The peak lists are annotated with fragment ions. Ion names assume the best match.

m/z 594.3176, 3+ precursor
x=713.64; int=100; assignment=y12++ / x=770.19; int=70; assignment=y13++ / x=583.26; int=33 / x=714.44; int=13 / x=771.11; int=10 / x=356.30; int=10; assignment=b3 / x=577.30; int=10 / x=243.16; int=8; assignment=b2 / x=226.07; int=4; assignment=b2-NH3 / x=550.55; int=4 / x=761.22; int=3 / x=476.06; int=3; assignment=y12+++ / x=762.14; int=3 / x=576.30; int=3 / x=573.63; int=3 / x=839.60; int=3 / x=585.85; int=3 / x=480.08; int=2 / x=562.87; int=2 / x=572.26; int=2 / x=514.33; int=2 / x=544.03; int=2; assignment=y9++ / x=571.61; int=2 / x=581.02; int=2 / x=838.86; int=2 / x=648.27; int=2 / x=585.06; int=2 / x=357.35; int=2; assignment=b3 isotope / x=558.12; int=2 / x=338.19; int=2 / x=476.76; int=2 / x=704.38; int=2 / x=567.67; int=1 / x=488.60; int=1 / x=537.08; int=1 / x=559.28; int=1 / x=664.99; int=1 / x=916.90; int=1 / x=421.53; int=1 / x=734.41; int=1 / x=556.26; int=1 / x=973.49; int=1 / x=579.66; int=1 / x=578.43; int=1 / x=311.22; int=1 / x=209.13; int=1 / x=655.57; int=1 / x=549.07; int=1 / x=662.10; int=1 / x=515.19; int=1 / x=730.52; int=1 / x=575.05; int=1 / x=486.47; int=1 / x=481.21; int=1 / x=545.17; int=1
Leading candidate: NQLPQNPHNTIYTIK
Certainty: high
Modifications: none | Molecular formula: C79H125N23O24 | Bond coverage: 3 of 14 | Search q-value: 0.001 | Protein's organism: Trypanosoma brucei | Order not fixed by the main ion series: N1-Q2, P4-N6, P7-K15

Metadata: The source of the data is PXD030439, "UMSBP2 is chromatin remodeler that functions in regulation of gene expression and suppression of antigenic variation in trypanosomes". Organism(s): Trypanosoma brucei. Sample conditions: material: cell lysate; treatment: affinity pull-down with TbUMSBP2 bait; extract: high-salt eluate, SDS-PAGE gel band, tryptic digest. Digestion was done with trypsin. Mass spectrometer LTQ Orbitrap, fragmentation CID. Fragment masses are of low resolution, good to about 0.5 m/z.